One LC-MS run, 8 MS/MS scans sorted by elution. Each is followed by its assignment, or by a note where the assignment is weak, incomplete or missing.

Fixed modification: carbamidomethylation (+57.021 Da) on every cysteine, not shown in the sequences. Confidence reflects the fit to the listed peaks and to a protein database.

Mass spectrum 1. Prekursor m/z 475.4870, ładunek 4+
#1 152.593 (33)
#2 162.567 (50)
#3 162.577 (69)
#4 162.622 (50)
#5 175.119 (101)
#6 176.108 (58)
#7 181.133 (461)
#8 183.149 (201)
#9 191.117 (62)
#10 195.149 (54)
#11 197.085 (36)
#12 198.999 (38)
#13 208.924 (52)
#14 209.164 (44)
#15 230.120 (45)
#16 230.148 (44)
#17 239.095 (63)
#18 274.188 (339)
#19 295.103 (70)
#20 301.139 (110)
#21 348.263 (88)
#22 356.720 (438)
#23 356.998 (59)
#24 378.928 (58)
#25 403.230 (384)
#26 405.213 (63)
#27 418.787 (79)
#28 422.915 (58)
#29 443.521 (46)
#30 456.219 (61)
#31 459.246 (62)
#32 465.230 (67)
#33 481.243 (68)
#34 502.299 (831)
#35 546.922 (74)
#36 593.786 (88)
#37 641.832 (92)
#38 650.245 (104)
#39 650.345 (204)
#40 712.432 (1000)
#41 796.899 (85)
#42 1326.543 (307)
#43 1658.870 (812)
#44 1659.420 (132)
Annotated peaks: 175.12 y1, 274.19 y2, 356.72 y6(2+), 403.23 y3, 502.30 y4, 593.79 b11-H3PO4(2+), 641.83 y11-H3PO4(2+), 712.43 y6, 1658.87 y14-H3PO4
ID: AAFTKDES[+79.9663]KEPIVEVR [90%] or AAFT[+79.9663]KDESKEPIVEVR [10%]
The fragments leave the site open.
Explained intensity: 56% | Order not fixed by the main ion series: A1-E10, P11-I12

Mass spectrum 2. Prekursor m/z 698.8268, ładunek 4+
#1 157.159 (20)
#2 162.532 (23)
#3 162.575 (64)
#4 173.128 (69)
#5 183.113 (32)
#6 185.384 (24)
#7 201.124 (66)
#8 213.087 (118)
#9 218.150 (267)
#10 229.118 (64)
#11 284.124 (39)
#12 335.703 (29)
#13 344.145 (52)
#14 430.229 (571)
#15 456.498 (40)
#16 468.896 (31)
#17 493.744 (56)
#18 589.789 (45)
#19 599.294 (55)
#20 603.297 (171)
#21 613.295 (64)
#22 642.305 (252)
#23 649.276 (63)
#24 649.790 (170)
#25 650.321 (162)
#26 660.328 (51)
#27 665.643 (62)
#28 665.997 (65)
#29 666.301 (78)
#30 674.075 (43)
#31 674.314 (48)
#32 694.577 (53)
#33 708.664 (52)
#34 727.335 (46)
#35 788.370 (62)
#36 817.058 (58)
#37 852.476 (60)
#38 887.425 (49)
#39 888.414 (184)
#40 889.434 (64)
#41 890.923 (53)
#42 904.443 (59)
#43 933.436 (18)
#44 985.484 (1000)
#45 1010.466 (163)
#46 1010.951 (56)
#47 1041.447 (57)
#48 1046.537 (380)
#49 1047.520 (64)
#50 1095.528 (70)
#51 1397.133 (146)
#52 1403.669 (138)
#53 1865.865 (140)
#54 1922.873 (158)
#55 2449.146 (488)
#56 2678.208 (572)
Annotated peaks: 201.12 a2, 218.15 y2, 229.12 b2, 284.12 PDA internal, 344.15 b3, 430.23 y4, 642.31 y6, 694.58 precursor-NH3(4+), 788.37 b20(3+), 817.06 y21(3+), 933.44 y16(2+), 1010.47 b17-H2O(2+), 1010.95 b17-NH3(2+), 1095.53 y10, 1865.87 y16, 2449.15 y21
ID: IDDPDDKKPEDWDKPENIPDPDAK [90%]
Explained intensity: 34% | Order not fixed by the main ion series: I1-D2, P4-K8, P9-K14, P15-I18, P19-D20, P21-D22, A23-K24

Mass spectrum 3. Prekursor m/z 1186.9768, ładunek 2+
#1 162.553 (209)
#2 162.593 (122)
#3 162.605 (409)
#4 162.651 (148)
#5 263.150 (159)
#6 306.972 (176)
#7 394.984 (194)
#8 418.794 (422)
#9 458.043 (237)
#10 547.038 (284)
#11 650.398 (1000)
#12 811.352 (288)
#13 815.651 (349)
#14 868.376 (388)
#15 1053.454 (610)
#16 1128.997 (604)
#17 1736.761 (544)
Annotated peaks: 811.35 y9, 868.38 y10, 1053.45 y13, 1736.76 y22
ID: GGGGGPSS[+79.9663]PAGGGGGMVGGAGGMGGGYGGR [50%] or GGGGGPS[+79.9663]SPAGGGGGMVGGAGGMGGGYGGR [10%] or none of these [40%]
The fragments leave the site open.

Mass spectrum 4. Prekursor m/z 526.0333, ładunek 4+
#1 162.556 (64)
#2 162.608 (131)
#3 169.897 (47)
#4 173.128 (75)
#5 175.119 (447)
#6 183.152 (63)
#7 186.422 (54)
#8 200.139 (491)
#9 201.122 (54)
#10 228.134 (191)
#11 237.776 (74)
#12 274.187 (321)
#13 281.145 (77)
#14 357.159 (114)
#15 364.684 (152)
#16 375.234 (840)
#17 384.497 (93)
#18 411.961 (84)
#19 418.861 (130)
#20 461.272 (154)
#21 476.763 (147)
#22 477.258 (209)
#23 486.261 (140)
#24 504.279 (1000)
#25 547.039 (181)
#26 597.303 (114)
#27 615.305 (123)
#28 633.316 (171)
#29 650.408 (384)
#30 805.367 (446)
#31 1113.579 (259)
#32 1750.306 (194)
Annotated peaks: 173.13 TV-CO internal, 175.12 y1, 200.14 a2, 201.12 TV internal, 228.13 b2, 274.19 y2, 357.16 PMQ internal, 375.23 y3, 504.28 y4, 615.31 y5-H2O, 633.32 y5, 805.37 y7
ID: NLKPVKPMQFLGDEETVR [90%]
Explained intensity: 61% | Order not fixed by the main ion series: N1-L2, K3-L11, G12-D13

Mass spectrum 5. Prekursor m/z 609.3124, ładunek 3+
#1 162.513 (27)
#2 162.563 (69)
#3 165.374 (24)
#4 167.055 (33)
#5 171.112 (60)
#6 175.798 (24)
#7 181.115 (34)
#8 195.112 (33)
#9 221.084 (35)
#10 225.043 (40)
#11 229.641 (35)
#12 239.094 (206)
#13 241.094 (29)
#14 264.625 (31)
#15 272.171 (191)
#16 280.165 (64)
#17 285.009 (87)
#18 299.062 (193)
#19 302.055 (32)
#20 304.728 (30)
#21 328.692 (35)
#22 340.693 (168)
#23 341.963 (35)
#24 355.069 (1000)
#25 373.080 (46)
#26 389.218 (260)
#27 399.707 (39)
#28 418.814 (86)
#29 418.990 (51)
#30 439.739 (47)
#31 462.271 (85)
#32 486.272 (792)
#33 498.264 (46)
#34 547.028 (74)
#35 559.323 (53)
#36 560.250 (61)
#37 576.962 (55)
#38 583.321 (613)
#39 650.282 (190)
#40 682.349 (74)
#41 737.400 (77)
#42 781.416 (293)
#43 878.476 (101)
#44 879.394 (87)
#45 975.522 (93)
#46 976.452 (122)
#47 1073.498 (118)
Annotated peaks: 171.11 b2, 272.17 y2, 389.22 PPPP internal, 439.74 y8-H3PO4(2+), 462.27 b5, 486.27 PPPPP internal, 559.32 b6, 583.32 PPPPPP internal, 781.42 y7-H3PO4, 878.48 y8-H3PO4, 879.39 y7, 975.52 y9-H3PO4, 976.45 y8, 1073.50 y9
ID: VAPPPPPPPPPLETS[+79.9663]PR [80%] or VAPPPPPPPPPLET[+79.9663]SPR [10%]
The fragments leave the site open.

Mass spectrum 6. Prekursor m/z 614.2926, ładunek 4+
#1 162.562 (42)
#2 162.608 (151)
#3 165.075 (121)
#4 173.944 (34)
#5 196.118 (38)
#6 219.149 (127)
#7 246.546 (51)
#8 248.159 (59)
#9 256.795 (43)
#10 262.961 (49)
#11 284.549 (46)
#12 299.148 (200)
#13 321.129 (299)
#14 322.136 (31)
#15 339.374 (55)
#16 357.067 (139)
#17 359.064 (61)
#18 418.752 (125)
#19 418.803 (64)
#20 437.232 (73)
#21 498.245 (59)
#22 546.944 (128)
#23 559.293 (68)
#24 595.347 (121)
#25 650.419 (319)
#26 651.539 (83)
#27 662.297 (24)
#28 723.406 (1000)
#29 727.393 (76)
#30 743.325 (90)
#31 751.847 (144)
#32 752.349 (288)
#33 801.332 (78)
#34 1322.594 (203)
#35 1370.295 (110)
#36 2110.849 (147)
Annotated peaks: 219.15 a2, 248.16 y2, 418.75 y8(2+), 595.35 y5, 723.41 y7, 801.33 b13-NH3(2+), 1322.59 b11-H3PO4
ID: FVQDHFDHNIS[+79.9663]PTIGASFLTK [85%] or FVQDHFDHNISPT[+79.9663]IGASFLTK [5%]
The fragments leave the site open.
Explained intensity: 36% | Order not fixed by the main ion series: F1-T13, G15-A16, S17-L19, T20-K21

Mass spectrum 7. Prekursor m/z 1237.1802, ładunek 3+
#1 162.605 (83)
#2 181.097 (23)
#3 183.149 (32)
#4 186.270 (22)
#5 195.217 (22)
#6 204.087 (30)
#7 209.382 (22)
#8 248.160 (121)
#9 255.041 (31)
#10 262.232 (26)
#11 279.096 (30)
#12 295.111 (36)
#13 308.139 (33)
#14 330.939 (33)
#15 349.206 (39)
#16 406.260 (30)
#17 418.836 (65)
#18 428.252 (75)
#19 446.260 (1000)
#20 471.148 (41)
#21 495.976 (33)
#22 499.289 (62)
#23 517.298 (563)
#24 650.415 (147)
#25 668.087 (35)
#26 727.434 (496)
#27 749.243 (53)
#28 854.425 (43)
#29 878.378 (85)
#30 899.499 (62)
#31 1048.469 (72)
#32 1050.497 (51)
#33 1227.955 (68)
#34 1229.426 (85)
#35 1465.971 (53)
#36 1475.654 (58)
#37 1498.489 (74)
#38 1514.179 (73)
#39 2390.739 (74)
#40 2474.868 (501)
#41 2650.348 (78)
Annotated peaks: 248.16 y2, 279.10 DY internal, 295.11 b2, 349.21 y3, 428.25 y4-H2O, 446.26 y4, 499.29 y5-H2O, 517.30 y5, 727.43 y7, 878.38 b8, 1048.47 b10, 1475.65 y14-H3PO4
ID: YMAENPTAGLTQEEDEEEVDYDS[+79.9663]DGNPIAPTTK [85%] or none of these [15%]
Explained intensity: 58% | Order not fixed by the main ion series: Y1-M2, A3-A8, G9-L10, T11-N26, P27-I28, T32-K33

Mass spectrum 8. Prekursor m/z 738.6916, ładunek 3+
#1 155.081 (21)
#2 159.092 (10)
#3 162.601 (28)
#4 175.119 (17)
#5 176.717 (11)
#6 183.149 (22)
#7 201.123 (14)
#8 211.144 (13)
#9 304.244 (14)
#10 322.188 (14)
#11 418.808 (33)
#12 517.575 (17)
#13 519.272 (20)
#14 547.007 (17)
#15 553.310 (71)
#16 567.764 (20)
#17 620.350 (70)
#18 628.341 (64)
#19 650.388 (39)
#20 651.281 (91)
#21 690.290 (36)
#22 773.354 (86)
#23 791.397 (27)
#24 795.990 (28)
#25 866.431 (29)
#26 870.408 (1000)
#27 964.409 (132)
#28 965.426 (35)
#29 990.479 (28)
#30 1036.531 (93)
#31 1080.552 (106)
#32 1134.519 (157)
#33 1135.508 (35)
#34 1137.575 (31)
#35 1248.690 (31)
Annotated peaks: 155.08 GP internal, 159.09 immonium W, 175.12 y1, 183.15 PL-CO internal, 211.14 PL internal, 553.31 b5-H3PO4, 567.76 b10(2+), 651.28 b5, 773.35 y6, 866.43 b8-H3PO4, 870.41 y7, 964.41 b8, 1036.53 b10-H3PO4, 1080.55 y9, 1134.52 b10, 1137.58 y10
ID: RVS[+79.9663]LDPTDLGPLPPGWEER [90%]
Explained intensity: 77% | Order not fixed by the main ion series: R1-D5, P6-D8, P11-L12, P14-E18

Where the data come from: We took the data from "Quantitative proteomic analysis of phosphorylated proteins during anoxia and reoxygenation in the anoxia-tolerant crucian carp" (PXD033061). The sample was sourced from Carassius carassius. Recorded for this sample: material: brain; extract: phosphopeptides (TiO2 enrichment). Digestion: trypsin. Acquisition instrument: Q Exactive.